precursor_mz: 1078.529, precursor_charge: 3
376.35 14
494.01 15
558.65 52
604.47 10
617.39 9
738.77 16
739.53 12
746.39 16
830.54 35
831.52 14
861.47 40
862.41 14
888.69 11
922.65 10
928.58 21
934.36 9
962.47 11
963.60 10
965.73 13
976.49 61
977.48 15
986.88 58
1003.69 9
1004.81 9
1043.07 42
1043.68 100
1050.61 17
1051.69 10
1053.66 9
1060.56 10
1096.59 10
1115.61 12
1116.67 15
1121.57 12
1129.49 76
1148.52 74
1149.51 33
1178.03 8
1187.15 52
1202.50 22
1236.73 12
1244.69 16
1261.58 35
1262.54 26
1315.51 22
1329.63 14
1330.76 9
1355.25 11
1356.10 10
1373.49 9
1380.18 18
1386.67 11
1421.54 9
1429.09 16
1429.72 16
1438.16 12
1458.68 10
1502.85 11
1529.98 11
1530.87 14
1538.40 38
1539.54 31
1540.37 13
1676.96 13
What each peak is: no assignments
Ranked matches: no confident match
Neutral mass: 3232.565 Da

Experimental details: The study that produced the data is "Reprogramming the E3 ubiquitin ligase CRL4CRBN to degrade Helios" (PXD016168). Organism(s): Homo sapiens. Conditions of this sample: run type: fraction series; strain: Jurkat; material: cells; health: T-cell acute lymphoblastic leukemia cell line; time: 4 hours; tmt channels: vehicle (DMSO) x3, ALV1 1 µM, ALV2 1 µM; fraction: 15. The digesting enzyme was trypsin. The fragmentation method was CID, and the measurements were made on Orbitrap Fusion Lumos. Fragment tolerance: 0.5 m/z.